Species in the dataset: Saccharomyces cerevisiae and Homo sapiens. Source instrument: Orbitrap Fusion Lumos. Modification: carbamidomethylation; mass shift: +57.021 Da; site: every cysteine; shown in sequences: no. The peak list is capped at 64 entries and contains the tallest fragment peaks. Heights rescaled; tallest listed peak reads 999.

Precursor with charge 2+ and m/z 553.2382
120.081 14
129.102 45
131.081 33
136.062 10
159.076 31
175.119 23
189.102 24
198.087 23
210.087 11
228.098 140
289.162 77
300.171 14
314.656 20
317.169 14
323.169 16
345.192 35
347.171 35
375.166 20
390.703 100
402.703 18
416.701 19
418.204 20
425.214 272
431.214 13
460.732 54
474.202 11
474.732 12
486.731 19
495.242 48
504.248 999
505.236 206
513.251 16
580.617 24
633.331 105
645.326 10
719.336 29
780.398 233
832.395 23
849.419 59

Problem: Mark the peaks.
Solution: y1 = 175.119, y2 = 289.162, y3 = 418.204, y4 = 505.236, y5 = 633.331, y5²⁺ = 317.169, y6 = 780.398, y6²⁺ = 390.703, y7²⁺ = 474.202, b2 = 159.076, y7-H3PO4 = 849.419, y7-H3PO4²⁺ = 425.214, y8-H3PO4²⁺ = 460.732, b3-H3PO4 = 228.098, b4-H3PO4 = 375.166, b7-H3PO4 = 719.336, a2 = 131.081, precursor-H3PO4²⁺ = 504.248, imm(F) = 120.081

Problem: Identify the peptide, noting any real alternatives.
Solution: SAS[Phospho]FKSENR (confident, 99%)